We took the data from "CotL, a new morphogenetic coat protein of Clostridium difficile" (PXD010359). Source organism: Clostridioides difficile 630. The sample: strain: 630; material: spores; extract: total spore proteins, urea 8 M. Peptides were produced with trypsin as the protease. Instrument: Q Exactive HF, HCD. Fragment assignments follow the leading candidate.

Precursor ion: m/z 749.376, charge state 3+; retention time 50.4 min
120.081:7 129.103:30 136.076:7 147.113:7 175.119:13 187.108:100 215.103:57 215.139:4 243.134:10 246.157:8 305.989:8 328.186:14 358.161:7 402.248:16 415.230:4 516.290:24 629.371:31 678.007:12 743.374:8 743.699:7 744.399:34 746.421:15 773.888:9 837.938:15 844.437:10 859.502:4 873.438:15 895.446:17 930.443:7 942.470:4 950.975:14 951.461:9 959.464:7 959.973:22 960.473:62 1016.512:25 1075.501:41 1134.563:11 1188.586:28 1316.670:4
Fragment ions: 175.12 y1 +R, 246.16 y2 +A, 402.25 y4 +GV, 516.29 y5 +N, 629.37 y6 +L, 744.40 y7 +D, 873.44 y8 +E, 960.47 y9 +S, 1075.50 y10 +D, 1188.59 y11 +L, 1316.67 y12 +K, 773.89 y14 2+ +TE, 837.94 y15 2+ +K, 895.45 y16 2+ +D, 959.97 y17 2+ +E, 1016.51 y18 2+ +L, 678.01 y18 3+, 215.10 b2 +DV, 328.19 b3 +L, 930.44 b8, 951.46 b17 2+, 942.47 y9-H2O, 950.98 y17-H2O 2+, 187.11 a2, 743.37 parent-H2O 3+, 743.70 parent-NH3 3+, 215.14 internal-LE-CO, 243.13 internal-LE, 358.16 internal-LED
Proposed sequence: DVLEDKTEKLDSEDLNGVAR - 99%
Mods: none
Chemical formula: C93H156N26O38
Theoretical neutral mass: 2245.1074 Da
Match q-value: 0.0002
Protein match: Peptidase propeptide and ypeb domain protein (CD630_16220, Q186H8)
Residues: 116-135